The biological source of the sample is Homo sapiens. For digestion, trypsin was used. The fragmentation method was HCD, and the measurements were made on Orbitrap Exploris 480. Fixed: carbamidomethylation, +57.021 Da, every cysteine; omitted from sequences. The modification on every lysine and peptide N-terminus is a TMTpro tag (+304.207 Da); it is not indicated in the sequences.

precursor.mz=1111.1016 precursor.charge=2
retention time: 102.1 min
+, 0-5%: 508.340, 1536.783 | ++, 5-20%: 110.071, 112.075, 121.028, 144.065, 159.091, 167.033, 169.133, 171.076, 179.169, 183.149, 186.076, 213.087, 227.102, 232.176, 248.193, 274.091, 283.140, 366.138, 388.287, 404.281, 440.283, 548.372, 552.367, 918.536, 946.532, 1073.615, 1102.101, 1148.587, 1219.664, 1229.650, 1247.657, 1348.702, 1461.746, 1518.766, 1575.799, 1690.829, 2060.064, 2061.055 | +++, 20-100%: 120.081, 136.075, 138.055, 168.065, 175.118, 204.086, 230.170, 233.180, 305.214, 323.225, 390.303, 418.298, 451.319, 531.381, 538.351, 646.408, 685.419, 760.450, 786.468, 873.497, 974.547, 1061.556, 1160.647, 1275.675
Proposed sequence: LLDNWDSVTSTFSK
ID confidence: very high, 99%
Calculated mass: 2220.1923 Da; Precursor mass error: -1.7 ppm; Explained intensity: 64%; Backbone bonds with an ion: 13 of 13; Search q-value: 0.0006; Source protein: Apolipoprotein A-I (APOA1, P02647); Position in protein: 70-83; Measured neutral mass: 2220.189 Da; Order taken from the database: none
Assignments: 451.32 y1, 538.35 y2, 685.42 y3, 786.47 y4, 873.50 y5, 974.55 y6, 1073.62 y7, 1160.65 y8, 1275.68 y9, 1461.75 y10, 1575.80 y11, 1690.83 y12, 418.30 b1, 531.38 b2, 646.41 b3, 760.45 b4, 946.53 b5, 1061.56 b6, 1148.59 b7, 1247.66 b8, 1348.70 b9, 1536.78 b11, 1229.65 b8-H2O, 1518.77 b11-H2O, 390.30 a1, 918.54 a5, 1219.66 a8, 1102.10 parent-H2O++, 120.08 Imm-F, 159.09 Imm-W, 305.21 whole tag